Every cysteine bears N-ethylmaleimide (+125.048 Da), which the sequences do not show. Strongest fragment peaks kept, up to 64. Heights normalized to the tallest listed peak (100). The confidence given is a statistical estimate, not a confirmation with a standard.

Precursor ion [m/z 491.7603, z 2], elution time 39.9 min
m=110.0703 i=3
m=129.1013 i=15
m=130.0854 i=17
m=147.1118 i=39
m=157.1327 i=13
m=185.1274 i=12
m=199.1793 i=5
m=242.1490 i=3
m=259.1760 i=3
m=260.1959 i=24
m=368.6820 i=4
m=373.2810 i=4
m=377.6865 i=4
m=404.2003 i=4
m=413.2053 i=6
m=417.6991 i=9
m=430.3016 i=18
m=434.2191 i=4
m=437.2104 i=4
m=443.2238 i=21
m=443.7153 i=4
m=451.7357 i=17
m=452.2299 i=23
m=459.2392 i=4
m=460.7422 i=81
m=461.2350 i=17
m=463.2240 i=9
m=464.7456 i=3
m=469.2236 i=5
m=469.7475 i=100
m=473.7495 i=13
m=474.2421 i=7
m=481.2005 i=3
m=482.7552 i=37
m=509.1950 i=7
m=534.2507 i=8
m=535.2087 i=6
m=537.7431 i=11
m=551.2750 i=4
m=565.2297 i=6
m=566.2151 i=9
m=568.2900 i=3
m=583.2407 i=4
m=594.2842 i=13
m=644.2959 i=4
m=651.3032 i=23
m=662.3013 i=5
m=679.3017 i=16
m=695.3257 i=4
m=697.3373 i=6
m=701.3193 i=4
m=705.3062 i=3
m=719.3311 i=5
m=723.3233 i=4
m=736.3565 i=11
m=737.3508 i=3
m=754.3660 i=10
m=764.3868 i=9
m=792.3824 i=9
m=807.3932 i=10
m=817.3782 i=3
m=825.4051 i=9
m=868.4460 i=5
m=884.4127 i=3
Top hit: LATQDGLLK + an aluminium ion in place of three protons (+23.958 Da) (site open)
Posterior probability: 90%
Fragment ions: y1-H2O at 129.10, y1-NH3 at 130.09, y1 at 147.11, a2 at 157.13, b2 at 185.13, y2 at 260.20, y3 at 373.28, y4 at 430.30, p-H2O++ at 482.76, b5-H2O at 535.21, y5-H2O at 551.28, a7 at 695.33, y6 at 697.34, b7-H2O at 705.31, b7 at 723.32

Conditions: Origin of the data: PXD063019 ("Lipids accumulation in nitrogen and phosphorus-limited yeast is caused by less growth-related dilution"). The study's record names Yarrowia lipolytica and Rhodotorula toruloides. Recorded for this sample: strain: IFO0880; material: cells; method: label-free data-dependent acquisition, Orbitrap Fusion Lumos. The enzyme used for digestion was trypsin. Frag. method: HCD.